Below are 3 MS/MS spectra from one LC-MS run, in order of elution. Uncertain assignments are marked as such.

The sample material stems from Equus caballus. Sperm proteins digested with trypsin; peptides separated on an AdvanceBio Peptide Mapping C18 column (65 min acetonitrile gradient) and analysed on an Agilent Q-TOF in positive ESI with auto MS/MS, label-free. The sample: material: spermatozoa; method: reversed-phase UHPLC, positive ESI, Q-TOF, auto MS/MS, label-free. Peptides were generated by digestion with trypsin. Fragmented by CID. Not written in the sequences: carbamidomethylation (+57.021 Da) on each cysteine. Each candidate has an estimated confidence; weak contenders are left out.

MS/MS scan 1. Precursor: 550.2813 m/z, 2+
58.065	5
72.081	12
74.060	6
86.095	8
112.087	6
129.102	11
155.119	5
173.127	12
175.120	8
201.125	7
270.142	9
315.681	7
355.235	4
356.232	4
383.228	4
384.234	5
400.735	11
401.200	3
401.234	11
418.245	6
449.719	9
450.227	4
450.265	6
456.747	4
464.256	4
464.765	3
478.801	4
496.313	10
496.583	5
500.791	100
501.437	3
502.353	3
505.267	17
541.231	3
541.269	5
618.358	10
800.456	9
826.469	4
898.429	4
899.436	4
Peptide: unknown

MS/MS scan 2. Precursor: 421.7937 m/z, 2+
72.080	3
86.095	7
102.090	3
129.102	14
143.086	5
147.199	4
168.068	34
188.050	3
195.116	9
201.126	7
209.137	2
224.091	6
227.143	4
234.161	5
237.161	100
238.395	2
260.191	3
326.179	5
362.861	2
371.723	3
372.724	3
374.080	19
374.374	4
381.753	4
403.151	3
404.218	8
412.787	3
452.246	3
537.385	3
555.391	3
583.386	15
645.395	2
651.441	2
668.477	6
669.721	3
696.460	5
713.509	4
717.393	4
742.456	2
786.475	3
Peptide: not identified

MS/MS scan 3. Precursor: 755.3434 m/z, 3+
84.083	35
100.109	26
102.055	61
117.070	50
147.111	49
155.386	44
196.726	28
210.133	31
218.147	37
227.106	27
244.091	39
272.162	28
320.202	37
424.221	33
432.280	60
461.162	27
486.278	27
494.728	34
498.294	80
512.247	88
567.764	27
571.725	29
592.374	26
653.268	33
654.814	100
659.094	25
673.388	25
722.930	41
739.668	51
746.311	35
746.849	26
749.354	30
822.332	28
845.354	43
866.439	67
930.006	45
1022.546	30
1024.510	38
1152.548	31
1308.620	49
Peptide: unknown